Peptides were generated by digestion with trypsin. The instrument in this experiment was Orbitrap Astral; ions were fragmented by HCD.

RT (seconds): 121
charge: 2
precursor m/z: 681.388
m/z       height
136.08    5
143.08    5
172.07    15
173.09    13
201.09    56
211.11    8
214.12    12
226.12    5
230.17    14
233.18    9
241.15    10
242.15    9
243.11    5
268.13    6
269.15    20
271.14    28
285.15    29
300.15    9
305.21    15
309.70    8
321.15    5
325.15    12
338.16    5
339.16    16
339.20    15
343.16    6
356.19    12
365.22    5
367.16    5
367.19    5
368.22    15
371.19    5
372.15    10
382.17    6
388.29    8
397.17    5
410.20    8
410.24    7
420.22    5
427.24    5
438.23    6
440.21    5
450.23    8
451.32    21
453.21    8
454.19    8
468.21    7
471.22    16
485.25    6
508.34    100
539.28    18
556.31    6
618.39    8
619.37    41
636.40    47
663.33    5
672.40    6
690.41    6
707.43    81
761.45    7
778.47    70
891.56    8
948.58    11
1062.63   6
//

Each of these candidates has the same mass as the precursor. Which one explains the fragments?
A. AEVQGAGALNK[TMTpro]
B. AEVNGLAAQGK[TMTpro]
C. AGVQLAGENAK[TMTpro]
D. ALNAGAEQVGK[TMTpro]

(B)
The matched b and y ions number 4 for A, 11 for B, 3 for C and 3 for D.

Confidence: almost certain, 99%
Interpreted peaks:
143.08	AA internal
172.07	NG internal
173.09	a2
201.09	b2
214.12	VN internal
242.15	GLA internal
271.14	VNG internal
285.15	NGL internal
300.15	b3
305.21	intact tag
325.15	EVN-H2O internal
343.16	EVN internal
356.19	NGLA internal
397.17	b4-NH3
451.32	y1
453.21	b5-H2O
454.19	b5-NH3
471.22	b5
508.34	y2
618.39	y3-H2O
619.37	y3-NH3
636.40	y3
690.41	y4-NH3
707.43	y4
761.45	y5-NH3
778.47	y5
891.56	y6
948.58	y7
1062.63	y8